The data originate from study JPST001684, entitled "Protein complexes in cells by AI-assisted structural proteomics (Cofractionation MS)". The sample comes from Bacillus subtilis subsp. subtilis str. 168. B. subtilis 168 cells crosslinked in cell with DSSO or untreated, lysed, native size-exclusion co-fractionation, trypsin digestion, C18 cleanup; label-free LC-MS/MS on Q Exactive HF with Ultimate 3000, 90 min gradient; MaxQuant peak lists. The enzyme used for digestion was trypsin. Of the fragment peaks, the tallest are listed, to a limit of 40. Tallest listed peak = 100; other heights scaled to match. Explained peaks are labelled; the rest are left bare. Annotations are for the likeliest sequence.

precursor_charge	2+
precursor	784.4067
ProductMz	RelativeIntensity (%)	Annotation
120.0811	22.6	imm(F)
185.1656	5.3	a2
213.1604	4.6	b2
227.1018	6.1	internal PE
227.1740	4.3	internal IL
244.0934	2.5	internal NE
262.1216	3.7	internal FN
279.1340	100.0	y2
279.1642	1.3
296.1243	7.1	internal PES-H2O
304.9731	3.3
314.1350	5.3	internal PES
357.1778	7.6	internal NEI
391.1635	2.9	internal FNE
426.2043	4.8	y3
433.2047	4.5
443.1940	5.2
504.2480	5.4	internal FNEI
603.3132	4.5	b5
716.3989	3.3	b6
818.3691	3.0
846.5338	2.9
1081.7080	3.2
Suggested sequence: LVFNEILPESFPY
Certainty: 0.85
Also possible: another sequence or form [0.15]
Modified residues: none; Elemental formula: C77H110N14O21; Monoisotopic mass: 1566.7970 Da; Intensity explained: 89%; Cleavages seen: 5 of 12; Protein match: DNA-directed RNA polymerase subunit beta' (rpoC, P37871); Position in protein: 565-577; Observed mass: 1566.799 Da; Cleavage: one end was not made by the enzyme; Order not shown by the fragments: L1-V2, F3-E5, L7-S10, P12-Y13